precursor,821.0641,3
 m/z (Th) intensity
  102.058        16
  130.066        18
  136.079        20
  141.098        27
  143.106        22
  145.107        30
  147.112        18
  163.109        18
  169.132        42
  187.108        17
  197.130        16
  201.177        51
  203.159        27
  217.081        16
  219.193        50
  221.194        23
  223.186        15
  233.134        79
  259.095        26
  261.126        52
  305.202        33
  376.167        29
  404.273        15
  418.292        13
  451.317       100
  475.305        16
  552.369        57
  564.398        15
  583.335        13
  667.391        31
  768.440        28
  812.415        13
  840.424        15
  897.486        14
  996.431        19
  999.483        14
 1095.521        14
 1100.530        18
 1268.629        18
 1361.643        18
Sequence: M[Oxidation]LDFLVDHIDFSDETDTK[iTRAQ8plex]
Estimated confidence: 90%
Runners-up: nothing close
Modifications: oxidation on M1 and an iTRAQ 8-plex tag on K18; Calculated monoisotopic mass: 2460.1673 Da; Matched intensity: 38%; Bonds covered: 7 of 17; Neutral mass: 2460.170 Da; Order not shown by the fragments: M1-L2, D3-I9, D10-D13
Ion assignments:
b2-CH4SO: 197.130
a2: 233.134
b2: 261.126
y1: 451.317
y2: 552.369
y3: 667.391
y4: 768.440
y5: 897.486
b9: 1100.530
y9: 1361.643

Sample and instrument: Species in the dataset: Lupinus albus and Lupinus mutabilis. Experimental condition: material: embryonic axes; time: 96 h in vitro culture; medium: Heller medium. Enzyme used for proteolysis: trypsin. Spectra were acquired on Q Exactive.